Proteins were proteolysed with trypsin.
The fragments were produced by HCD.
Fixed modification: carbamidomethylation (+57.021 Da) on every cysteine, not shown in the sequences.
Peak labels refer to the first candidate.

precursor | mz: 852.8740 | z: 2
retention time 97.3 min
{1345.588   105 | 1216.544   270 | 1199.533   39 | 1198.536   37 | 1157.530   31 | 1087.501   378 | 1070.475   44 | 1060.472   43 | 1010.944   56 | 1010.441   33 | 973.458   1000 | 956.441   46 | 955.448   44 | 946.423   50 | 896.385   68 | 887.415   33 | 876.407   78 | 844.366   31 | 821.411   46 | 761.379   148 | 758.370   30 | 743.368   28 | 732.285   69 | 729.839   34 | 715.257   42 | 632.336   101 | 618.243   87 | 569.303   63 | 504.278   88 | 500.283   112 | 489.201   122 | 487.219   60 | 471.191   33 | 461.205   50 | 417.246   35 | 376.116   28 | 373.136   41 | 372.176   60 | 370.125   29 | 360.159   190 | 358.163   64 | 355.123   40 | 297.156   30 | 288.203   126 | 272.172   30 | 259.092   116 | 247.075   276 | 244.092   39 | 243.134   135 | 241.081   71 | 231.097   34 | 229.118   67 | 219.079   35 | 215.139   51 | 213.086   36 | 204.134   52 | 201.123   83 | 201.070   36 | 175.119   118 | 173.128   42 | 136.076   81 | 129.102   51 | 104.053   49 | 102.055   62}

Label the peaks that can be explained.
102.06 -> Imm-E | 104.05 -> Imm-M | 175.12 -> y1 | 201.12 -> int. DL-CO | 213.09 -> int. PD | 215.14 -> int. LE-CO | 219.08 -> a2 | 229.12 -> int. DL | 231.10 -> int. EE-CO | 241.08 -> int. EE-H2O | 243.13 -> int. LE | 244.09 -> int. EN | 247.08 -> b2 | 259.09 -> int. EE | 288.20 -> y2 | 355.12 -> int. EEN-H2O | 358.16 -> int. DLE | 360.16 -> b3 | 372.18 -> int. LEE | 373.14 -> int. EEN | 417.25 -> y3 | 461.21 -> a4 | 471.19 -> b4-H2O | 489.20 -> b4 | 504.28 -> y4 | 618.24 -> b5 | 632.34 -> y5 | 715.26 -> b6-NH3 | 729.84 -> y12++ | 732.29 -> b6 | 743.37 -> y6-H2O | 761.38 -> y6 | 844.37 -> p-NH3++ | 876.41 -> y7 | 955.45 -> y8-H2O | 956.44 -> y8-NH3 | 973.46 -> y8 | 1070.48 -> y9-NH3 | 1087.50 -> y9 | 1198.54 -> y10-H2O | 1199.53 -> y10-H2O M+1 | 1216.54 -> y10 | 1345.59 -> y11

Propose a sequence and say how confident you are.
MDLEENPDEQSEIR (0.99)

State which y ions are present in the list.
y1, y2, y3, y4, y5, y6, y7, y8, y9, y10, y11 and y12.

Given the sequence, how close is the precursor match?
That is an error of +1.5 ppm, since the calculated m/z is 852.8727.

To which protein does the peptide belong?
Zinc finger and BTB domain-containing protein 1 (ZBTB1, Q9Y2K1), residues 488 to 501.

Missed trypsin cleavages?
None.